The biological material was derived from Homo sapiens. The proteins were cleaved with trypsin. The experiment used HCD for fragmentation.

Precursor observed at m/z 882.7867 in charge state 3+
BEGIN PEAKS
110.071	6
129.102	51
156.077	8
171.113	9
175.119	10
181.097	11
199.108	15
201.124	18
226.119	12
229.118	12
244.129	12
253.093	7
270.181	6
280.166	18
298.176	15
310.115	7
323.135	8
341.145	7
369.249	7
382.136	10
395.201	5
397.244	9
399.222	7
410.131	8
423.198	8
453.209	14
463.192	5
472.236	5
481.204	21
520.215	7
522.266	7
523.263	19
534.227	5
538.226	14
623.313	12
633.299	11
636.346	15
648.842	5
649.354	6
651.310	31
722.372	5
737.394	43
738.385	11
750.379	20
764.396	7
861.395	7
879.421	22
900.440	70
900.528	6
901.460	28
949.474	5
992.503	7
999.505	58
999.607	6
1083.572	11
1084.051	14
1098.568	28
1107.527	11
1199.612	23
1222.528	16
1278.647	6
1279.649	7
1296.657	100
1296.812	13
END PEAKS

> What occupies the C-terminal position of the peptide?
It is arginine (R).

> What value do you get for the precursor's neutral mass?
Subtract 1.00728 from the m/z and multiply the result by 3: 2645.338 Da.

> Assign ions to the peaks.
175.119 y1 +R, 523.263 y4 +SNF, 636.346 y5 +I, 737.394 y6 +T, 1083.572 y19(2+), 229.118 b2 +VE, 481.204 b4 +N(+0.98)H, 538.226 b5 +G, 651.310 b6 +L, 750.379 b7 +V, 879.421 b8 +E, 992.503 b9 +L, 1107.527 b10 +D, 463.192 b4-18, 520.215 b5-18, 633.299 b6-18, 201.124 a2, 453.209 a4, 623.313 a6, 270.181 GLV internal, 280.166 PTV-18 internal, 298.176 PTV internal, 310.115 N(+0.98)HG internal, 382.136 EN(+0.98)H internal, 397.244 PTVV internal, 399.222 GLVE internal, 423.198 N(+0.98)HGL internal, 110.071 immonium H

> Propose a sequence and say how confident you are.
{"VEN(+0.98)HGLVELDDKPTVVYTISNFR": 0.99}

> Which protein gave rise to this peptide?
Interphotoreceptor matrix proteoglycan 2 (IMPG2, Q9BZV3), residues 333 to 355.

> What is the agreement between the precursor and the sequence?
Expected m/z 882.7852; deviation +1.7 ppm.

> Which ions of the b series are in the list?
b2, b4, b5, b6, b7, b8, b9 and b10.